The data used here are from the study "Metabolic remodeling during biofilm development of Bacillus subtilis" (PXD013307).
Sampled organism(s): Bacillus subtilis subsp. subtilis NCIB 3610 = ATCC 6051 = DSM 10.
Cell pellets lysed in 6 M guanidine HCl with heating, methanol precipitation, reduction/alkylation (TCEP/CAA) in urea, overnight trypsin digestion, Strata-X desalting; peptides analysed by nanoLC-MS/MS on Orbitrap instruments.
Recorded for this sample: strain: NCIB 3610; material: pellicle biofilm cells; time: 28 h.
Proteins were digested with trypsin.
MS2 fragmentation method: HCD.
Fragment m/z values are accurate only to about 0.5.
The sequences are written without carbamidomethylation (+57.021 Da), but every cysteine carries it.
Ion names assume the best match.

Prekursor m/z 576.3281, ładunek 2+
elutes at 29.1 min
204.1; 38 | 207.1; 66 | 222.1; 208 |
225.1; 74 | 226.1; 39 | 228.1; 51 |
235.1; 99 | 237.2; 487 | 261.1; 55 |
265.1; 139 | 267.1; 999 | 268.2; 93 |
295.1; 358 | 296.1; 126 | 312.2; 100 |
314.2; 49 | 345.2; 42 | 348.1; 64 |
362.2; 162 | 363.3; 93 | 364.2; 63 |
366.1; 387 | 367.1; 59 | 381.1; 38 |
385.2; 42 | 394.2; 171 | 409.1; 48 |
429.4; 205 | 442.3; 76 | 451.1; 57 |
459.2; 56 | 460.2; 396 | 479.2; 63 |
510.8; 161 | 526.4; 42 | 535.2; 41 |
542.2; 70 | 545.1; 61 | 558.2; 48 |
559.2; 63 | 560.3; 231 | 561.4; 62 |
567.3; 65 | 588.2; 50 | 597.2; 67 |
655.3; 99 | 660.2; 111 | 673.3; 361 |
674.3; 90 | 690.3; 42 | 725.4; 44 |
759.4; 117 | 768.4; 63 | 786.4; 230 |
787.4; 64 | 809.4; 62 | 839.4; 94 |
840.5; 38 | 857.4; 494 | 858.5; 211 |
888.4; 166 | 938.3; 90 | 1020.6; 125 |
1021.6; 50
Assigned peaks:
204.1: y2
261.1: y3
362.2: y4
560.3: y5
673.3: y6
786.4: y7
857.4: y8
429.4: y8++
1020.6: y9
510.8: y9++
295.1: b2
366.1: b3
479.2: b4
345.2: y4-NH3
542.2: y5-H2O
655.3: y6-H2O
768.4: y7-H2O
348.1: b3-H2O
267.1: a2
451.1: a4
567.3: precursor-H2O++
367.1: b3 M+1
561.4: y5 M+1
674.3: y6 M+1
787.4: y7 M+1
858.5: y8 M+1
1021.6: y9 M+1
Ranked matches: {"MYAIIK(but)TGGK": "85%", "none of these": "15%"}
Theoretical neutral mass: 1150.6420 Da
Matched intensity: 57%
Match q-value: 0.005
Residues whose order the peaks leave open: G9-K10